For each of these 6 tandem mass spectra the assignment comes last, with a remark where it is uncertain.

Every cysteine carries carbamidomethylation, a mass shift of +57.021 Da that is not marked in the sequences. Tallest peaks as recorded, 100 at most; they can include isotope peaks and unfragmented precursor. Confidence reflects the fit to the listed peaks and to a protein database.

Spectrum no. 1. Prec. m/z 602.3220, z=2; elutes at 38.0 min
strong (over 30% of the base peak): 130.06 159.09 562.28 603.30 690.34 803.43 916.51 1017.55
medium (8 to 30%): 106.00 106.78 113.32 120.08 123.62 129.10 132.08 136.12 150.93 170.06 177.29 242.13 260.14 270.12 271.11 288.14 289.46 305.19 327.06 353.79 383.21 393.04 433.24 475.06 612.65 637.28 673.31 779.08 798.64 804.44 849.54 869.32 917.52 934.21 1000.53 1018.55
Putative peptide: none found
Observed mass: 1202.629 Da

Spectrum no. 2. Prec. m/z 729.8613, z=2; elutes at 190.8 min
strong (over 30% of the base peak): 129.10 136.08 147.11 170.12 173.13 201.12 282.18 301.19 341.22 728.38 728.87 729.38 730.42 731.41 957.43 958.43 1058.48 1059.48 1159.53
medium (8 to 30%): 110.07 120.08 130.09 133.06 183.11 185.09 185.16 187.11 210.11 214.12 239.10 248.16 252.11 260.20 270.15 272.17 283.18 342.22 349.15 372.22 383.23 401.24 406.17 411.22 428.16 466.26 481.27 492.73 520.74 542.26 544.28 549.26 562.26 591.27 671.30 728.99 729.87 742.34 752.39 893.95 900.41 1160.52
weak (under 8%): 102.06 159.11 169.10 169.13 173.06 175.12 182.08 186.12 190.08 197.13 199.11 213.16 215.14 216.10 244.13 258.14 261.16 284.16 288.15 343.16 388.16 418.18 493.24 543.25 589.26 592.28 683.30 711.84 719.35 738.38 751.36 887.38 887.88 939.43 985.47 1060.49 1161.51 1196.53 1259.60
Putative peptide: LSVTTGGTAEMYTK (firm)
Modified residues: none
Calculated monoisotopic mass: 1457.7072 Da
Error: +0.6 ppm
Observed mass: 1457.708 Da
Interpreted peaks: 102.06 -> imm E, 129.10 -> y_1-H2O, 130.09 -> y_1-NH3, 136.08 -> imm Y, 147.11 -> y_1, 159.11 -> SV-CO internal, 169.10 -> SV-H2O internal, 173.13 -> a_2, 183.11 -> b_2-H2O, 187.11 -> SV internal, 201.12 -> b_2, 216.10 -> TGG internal, 248.16 -> y_2, 270.15 -> SVT-H2O internal, 282.18 -> b_3-H2O, 288.15 -> SVT internal, 383.23 -> b_4-H2O, 401.24 -> b_4, 411.22 -> y_3, 520.74 -> y_10-H2O++, 542.26 -> y_4, 671.30 -> y_5, 742.34 -> y_6, 900.41 -> y_8, 957.43 -> y_9, 958.43 -> y_9 isotope, 1058.48 -> y_10, 1059.48 -> y_10 isotope, 1060.49 -> y_10 2nd isotope, 1159.53 -> y_11

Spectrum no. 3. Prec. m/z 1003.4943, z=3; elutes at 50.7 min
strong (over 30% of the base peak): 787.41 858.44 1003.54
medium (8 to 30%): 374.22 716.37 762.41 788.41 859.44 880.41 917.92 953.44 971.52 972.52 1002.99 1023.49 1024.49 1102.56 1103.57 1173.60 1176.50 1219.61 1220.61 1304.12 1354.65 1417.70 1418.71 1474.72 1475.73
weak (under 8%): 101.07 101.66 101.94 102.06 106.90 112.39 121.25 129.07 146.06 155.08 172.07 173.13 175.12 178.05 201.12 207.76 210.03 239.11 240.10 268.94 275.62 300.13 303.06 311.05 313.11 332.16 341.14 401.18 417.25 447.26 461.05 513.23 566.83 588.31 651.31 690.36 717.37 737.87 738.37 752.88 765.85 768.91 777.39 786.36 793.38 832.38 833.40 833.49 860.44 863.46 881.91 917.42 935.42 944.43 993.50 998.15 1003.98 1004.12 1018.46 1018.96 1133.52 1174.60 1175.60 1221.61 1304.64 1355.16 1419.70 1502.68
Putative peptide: (+42.01)-TGGMKVKADRDESSPYAAMLAAQDVAQR (good)
Modified residues: acetylation on the N-terminus
Calculated monoisotopic mass: 3007.4492 Da
Error: +4.0 ppm
Observed mass: 3007.461 Da
Interpreted peaks: 101.07 -> imm Q, 102.06 -> imm E, 175.12 -> y_1, 240.10 -> b_3-H2O, 332.16 -> PYA internal, 374.22 -> y_3, 401.18 -> RDE internal, 588.31 -> y_5, 716.37 -> y_6, 717.37 -> y_6 isotope, 752.88 -> y_14++, 787.41 -> y_7, 788.41 -> y_7 isotope, 858.44 -> y_8, 859.44 -> y_8 isotope, 860.44 -> y_8 2nd isotope, 953.44 -> y_18-NH3++, 971.52 -> y_9, 972.52 -> y_9 isotope, 1102.56 -> y_10, 1173.60 -> y_11, 1174.60 -> y_11 isotope, 1175.60 -> y_11 2nd isotope

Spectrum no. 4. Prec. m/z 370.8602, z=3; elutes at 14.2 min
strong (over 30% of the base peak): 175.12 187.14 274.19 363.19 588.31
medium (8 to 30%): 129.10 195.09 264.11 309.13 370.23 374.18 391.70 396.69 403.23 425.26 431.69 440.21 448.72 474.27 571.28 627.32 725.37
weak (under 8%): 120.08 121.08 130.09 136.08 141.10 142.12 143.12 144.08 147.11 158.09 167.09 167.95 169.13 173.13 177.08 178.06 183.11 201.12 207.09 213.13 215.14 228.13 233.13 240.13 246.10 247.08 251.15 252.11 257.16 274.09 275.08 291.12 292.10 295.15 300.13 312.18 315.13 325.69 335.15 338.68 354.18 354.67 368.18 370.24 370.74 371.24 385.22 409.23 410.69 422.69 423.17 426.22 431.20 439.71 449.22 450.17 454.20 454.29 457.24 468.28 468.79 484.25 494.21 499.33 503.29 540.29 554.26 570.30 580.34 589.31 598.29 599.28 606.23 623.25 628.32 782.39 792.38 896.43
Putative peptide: TINGHNAEVR (firm)
Modified residues: none
Calculated monoisotopic mass: 1109.5578 Da
Error: +0.9 ppm
Observed mass: 1109.559 Da
Interpreted peaks: 158.09 -> y_1-NH3, 167.09 -> GH-CO internal, 175.12 -> y_1, 187.14 -> a_2, 195.09 -> GH internal, 215.14 -> b_2, 228.13 -> IN internal, 252.11 -> HN internal, 257.16 -> y_2-NH3, 274.19 -> y_2, 309.13 -> NGH internal, 315.13 -> NAE internal, 354.18 -> y_6-H2O++, 354.67 -> b_7++, 363.19 -> y_6++, 385.22 -> y_3-H2O, 391.70 -> y_7++, 403.23 -> y_3, 423.17 -> NGHN internal, 439.71 -> y_8-H2O++, 440.21 -> y_8-NH3++, 448.72 -> y_8++, 449.22 -> y_8++ isotope, 457.24 -> y_4-NH3, 474.27 -> y_4, 570.30 -> y_5-H2O, 571.28 -> y_5-NH3, 588.31 -> y_5, 589.31 -> y_5 isotope, 725.37 -> y_6, 782.39 -> y_7, 896.43 -> y_8

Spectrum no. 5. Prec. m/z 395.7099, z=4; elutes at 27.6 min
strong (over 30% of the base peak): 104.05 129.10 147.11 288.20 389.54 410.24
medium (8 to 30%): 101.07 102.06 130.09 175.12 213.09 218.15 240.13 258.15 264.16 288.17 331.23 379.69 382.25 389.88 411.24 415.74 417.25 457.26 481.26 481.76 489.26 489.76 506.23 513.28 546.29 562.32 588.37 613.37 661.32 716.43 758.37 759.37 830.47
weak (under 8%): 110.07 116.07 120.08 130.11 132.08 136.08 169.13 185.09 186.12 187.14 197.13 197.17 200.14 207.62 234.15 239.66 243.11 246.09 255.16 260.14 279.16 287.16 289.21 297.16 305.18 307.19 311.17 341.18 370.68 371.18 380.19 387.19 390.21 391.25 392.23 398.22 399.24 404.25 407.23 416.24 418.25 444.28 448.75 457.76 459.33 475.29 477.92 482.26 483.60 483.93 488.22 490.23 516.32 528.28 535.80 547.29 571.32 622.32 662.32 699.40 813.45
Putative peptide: MKETIM(+15.99)NQEKLAK (good); else M(+15.99)KETIMNQEKLAK (speculative)
Modified residues: oxidation on M6
Calculated monoisotopic mass: 1578.8109 Da
Error: -0.3 ppm
Observed mass: 1578.810 Da
Interpreted peaks (first sequence): 101.07 -> imm Q, 102.06 -> imm E, 104.05 -> imm M, 129.10 -> y_1-H2O, 130.09 -> y_1-NH3, 130.11 -> y_1-H2O isotope, 147.11 -> y_1, 200.14 -> y_2-H2O, 218.15 -> y_2, 260.14 -> b_2, 331.23 -> y_3, 407.23 -> y_7-NH3++, 415.74 -> y_7++, 416.24 -> y_7++ isotope, 457.26 -> y_8-CH4SO++, 457.76 -> y_8-CH4SO++ isotope, 459.33 -> y_4, 483.60 -> y_12+++, 483.93 -> y_12+++ isotope, 488.22 -> b_8-NH3++, 489.26 -> y_8++, 489.76 -> y_8++ isotope, 490.23 -> b_4, 588.37 -> y_5, 699.40 -> y_6-NH3, 716.43 -> y_6, 813.45 -> y_7-NH3, 830.47 -> y_7

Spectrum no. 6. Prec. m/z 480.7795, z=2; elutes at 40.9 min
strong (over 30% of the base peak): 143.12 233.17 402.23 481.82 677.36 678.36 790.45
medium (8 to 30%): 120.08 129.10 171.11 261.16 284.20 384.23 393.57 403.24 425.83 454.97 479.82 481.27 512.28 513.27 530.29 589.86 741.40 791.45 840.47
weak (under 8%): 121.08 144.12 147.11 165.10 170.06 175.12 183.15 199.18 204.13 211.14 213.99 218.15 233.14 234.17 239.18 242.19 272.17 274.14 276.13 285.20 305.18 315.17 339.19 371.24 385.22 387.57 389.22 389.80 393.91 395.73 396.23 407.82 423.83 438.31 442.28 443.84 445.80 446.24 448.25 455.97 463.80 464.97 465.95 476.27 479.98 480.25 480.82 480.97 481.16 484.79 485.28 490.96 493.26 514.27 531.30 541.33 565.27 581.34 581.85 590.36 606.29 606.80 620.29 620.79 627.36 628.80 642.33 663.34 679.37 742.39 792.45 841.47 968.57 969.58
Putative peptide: GLIFQPTGK (firm)
Modified residues: none
Calculated monoisotopic mass: 959.5440 Da
Error: +0.4 ppm
Observed mass: 959.544 Da
Interpreted peaks: 120.08 -> imm F, 121.08 -> imm F isotope, 129.10 -> y_1-H2O, 143.12 -> a_2, 144.12 -> a_2 isotope, 147.11 -> y_1, 171.11 -> b_2, 204.13 -> y_2, 233.17 -> IF-CO internal, 234.17 -> IF-CO internal isotope, 261.16 -> IF internal, 276.13 -> FQ internal, 284.20 -> b_3, 285.20 -> b_3 isotope, 305.18 -> y_3, 339.19 -> y_6++, 384.23 -> y_4-H2O, 389.22 -> IFQ internal, 395.73 -> y_7++, 396.23 -> y_7++ isotope, 402.23 -> y_4, 403.24 -> y_4 isotope, 512.28 -> y_5-H2O, 513.27 -> y_5-NH3, 514.27 -> y_5-NH3 isotope, 530.29 -> y_5, 531.30 -> y_5 isotope, 677.36 -> y_6, 678.36 -> y_6 isotope, 679.37 -> y_6 2nd isotope, 790.45 -> y_7, 791.45 -> y_7 isotope, 792.45 -> y_7 2nd isotope

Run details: Sample source (organism): Homo sapiens. Precursor fragmentation: HCD.